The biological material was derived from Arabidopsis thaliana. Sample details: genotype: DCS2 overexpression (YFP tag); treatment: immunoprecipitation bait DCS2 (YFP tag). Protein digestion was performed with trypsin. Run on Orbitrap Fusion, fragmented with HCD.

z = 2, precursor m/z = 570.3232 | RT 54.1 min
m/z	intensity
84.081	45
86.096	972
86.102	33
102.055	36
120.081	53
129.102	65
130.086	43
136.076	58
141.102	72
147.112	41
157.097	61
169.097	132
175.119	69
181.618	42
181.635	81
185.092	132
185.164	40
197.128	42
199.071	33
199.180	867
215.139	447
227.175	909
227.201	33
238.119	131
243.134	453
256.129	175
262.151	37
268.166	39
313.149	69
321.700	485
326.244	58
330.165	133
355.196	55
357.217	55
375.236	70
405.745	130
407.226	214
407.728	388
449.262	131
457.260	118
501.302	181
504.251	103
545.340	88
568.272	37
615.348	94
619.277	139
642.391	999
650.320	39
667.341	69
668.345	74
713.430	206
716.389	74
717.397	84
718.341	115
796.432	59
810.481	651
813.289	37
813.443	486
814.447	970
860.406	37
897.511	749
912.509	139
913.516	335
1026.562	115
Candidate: IESPAPGIISR - secure, 99%
Modifications: none | Elemental formula: C50H86N14O16 | Monoisotopic mass: 1138.6346 Da | Mass error: -2.4 ppm | Intensity explained: 65% | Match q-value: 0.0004 | Precursor neutral mass: 1138.632 Da | Order taken from the database: G7-I8
Peak annotations: 175.119 [y_1] | 262.151 [y_2] | 375.236 [y_3] | 545.340 [y_5] | 642.391 [y_6] | 321.700 [y_6(2+)] | 713.430 [y_7] | 357.217 [y_7(2+)] | 810.481 [y_8] | 405.745 [y_8(2+)] | 897.511 [y_9] | 449.262 [y_9(2+)] | 1026.562 [y_10] | 243.134 [b_2] | 330.165 [b_3] | 215.139 [a_2] | 141.102 [internal PA-CO] | 157.097 [internal SP-CO] | 169.097 [internal PA] | 185.092 [internal SP] | 199.180 [internal II-CO] | 227.175 [internal II] | 238.119 [internal SPA-H2O] | 256.129 [internal SPA] | 268.166 [internal PGI] | 86.096 [imm L/I] | 102.055 [imm E]